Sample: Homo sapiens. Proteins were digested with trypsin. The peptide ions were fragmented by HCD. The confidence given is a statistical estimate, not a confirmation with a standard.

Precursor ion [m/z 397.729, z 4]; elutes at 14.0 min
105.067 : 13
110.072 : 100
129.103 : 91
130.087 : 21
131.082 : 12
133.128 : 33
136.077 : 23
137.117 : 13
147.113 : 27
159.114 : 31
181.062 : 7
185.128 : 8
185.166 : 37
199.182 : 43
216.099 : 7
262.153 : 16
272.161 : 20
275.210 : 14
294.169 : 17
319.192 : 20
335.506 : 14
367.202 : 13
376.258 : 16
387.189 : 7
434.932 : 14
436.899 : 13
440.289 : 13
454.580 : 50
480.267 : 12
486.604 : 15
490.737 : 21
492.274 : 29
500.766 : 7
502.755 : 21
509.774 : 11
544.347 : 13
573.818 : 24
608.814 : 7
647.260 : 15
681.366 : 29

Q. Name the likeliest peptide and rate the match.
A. {"LLSQKEKDAYHKK": "99%"}

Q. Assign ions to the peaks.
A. {"H immonium": 110.072, "y1-H2O": 129.103, "y1-NH3": 130.087, "Y immonium": 136.077, "y1": 147.113, "a2": 199.182, "int(SQ)": 216.099, "y2": 275.210, "y11+++": 454.580, "y12+++": 492.274, "y8-H2O++": 500.766, "y8++": 509.774, "y9++": 573.818, "y11++": 681.366}

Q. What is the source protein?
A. Nucleolar transcription factor 1 (UBTF, P17480), residues 334 to 346.

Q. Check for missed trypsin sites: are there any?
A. 3 missed: after K5, K7 and K12.